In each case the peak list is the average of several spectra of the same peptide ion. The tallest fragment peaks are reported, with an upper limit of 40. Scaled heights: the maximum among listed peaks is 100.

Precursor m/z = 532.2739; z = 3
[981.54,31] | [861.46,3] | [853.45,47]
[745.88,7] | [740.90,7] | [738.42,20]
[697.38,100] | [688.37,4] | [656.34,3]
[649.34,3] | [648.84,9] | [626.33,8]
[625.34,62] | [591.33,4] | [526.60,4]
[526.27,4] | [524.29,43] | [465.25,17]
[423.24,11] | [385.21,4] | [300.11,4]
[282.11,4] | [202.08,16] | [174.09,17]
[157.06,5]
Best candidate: NSPDSIKDITTTFR
Chance of being right: 0.99
Other candidates: none in contention
PTMs: none
Chemical formula: C68H111N19O25
Calculated monoisotopic mass: 1593.7999 Da
Share of listed intensity explained: 95%
Backbone bonds with an ion: 10 of 13
Residues whose order the peaks leave open: S5-I6, T12-R14
Ions assigned: 423.24 y3; 524.29 y4; 625.34 y5; 738.42 y6; 853.45 y7; 981.54 y8; 591.33 y10²⁺; 648.84 y11²⁺; 697.38 y12²⁺; 465.25 y12³⁺; 740.90 y13²⁺; 202.08 b2; 688.37 y12-H2O²⁺; 282.11 b3-NH3; 174.09 a2; 526.27 p-H2O³⁺; 526.60 p-NH3³⁺; 656.34 int(PDSIKD); 626.33 y5 iso1; 649.34 y11²⁺ iso1

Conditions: Sample organism: Zea mays. MS/MS fragmentation: CID.